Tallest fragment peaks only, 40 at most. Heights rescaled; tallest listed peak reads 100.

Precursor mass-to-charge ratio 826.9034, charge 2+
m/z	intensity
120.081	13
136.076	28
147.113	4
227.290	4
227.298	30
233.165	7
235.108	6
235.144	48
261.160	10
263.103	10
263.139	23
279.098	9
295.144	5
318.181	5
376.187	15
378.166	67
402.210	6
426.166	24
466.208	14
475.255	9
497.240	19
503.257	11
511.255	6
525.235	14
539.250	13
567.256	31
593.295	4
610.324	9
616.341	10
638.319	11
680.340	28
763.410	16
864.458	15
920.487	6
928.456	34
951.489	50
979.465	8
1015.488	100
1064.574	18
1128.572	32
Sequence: VYDFLSTFITSGM(ox)R - 99%
Elemental formula: C75H113N17O23S
Calculated monoisotopic mass: 1651.7916 Da
Organism: Homo sapiens
Observed mass: 1651.792 Da
Fragment assignments: imm F (120.081); imm Y (136.076); FL-CO internal (233.165); DF-CO internal (235.108); a(2) (235.144); FL internal (261.160); DF internal (263.103); b(2) (263.139); YD internal (279.098); DFL internal (376.187); b(3) (378.166); y(4)-CH4SO (402.210); YDF internal (426.166); y(4) (466.208); a(4) (497.240); y(5)-CH4SO (503.257); b(4) (525.235); YDFL internal (539.250); y(5) (567.256); a(5) (610.324); y(6)-CH4SO (616.341); b(5) (638.319); y(6) (680.340); y(7)-CH4SO (763.410); y(8)-CH4SO (864.458); y(8) (928.456); y(9)-CH4SO (951.489); y(9) (1015.488); y(10)-CH4SO (1064.574); y(10) (1128.572)

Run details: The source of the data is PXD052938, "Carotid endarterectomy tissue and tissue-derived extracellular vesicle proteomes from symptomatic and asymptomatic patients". The origin of the sample is Homo sapiens. Digestion enzyme: trypsin. The fragmentation method was HCD, and the measurements were made on Orbitrap Exploris 480.